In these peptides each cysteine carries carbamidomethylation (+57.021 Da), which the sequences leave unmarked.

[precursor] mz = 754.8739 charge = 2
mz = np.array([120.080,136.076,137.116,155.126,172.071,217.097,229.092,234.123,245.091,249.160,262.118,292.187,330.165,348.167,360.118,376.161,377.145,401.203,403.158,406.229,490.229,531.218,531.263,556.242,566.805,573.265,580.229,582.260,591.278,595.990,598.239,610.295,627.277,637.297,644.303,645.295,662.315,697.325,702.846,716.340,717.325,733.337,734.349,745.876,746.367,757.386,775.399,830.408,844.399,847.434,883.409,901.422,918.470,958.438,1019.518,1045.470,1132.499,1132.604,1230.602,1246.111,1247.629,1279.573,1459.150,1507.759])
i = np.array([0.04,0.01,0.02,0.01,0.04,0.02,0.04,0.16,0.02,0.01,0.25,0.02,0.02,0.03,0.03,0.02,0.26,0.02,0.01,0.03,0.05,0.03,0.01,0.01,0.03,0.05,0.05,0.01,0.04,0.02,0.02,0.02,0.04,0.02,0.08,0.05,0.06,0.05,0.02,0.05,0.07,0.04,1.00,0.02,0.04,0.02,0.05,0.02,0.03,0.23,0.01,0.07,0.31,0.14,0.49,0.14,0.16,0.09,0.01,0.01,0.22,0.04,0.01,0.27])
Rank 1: NFDLTAIPCANHK(+8)
Confidence: secure
Alternatives: none
Modified residues: a heavy SILAC label on K13; Monoisotopic mass: 1507.7333 Da; Precursor mass error: -0.0 ppm; Bonds covered: 10 of 12; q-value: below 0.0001; Protein: Acetyl-CoA carboxylase 1 (ACACA, Q13085); Location: 1388-1400; Organism: Homo sapiens; Precursor neutral mass: 1507.733 Da; Stretches of unproven order: N1-F2, C9-A10
Ion assignments: 155.126: y1+; 292.187: y2+; 406.229: y3+; 637.297: y5+; 734.349: y6+; 847.434: y7+; 918.470: y8+; 1019.518: y9+; 1132.604: y10+; 566.805: y10++; 1247.629: y11+; 262.118: b2+; 377.145: b3+; 490.229: b4+; 591.278: b5+; 662.315: b6+; 775.399: b7+; 137.116: y1-H2O+; 717.325: y6-NH3+; 830.408: y7-NH3+; 1230.602: y11-NH3+; 245.091: b2-NH3+; 360.118: b3-NH3+; 573.265: b5-H2O+; 644.303: b6-H2O+; 645.295: b6-NH3+; 757.386: b7-H2O+; 234.123: a2+; 746.367: precursor-NH3++; 330.165: internal-DLT; 401.203: internal-DLTA; 580.229: internal-PCANH; 120.080: immonium F

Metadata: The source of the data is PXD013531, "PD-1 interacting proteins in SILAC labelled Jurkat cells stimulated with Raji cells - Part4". This sample is of Homo sapiens origin. Sample details: strain: Jurkat T cells with heavy-labelled Raji B cells; material: PD-1-OST affinity-purified complexes from cell lysate; extract: Strep-Tactin affinity purification. Proteins were subjected to digestion with trypsin. Instrument = Orbitrap Fusion Lumos. Where isotope peaks gave a fragment's charge, it was converted to its singly charged m/z.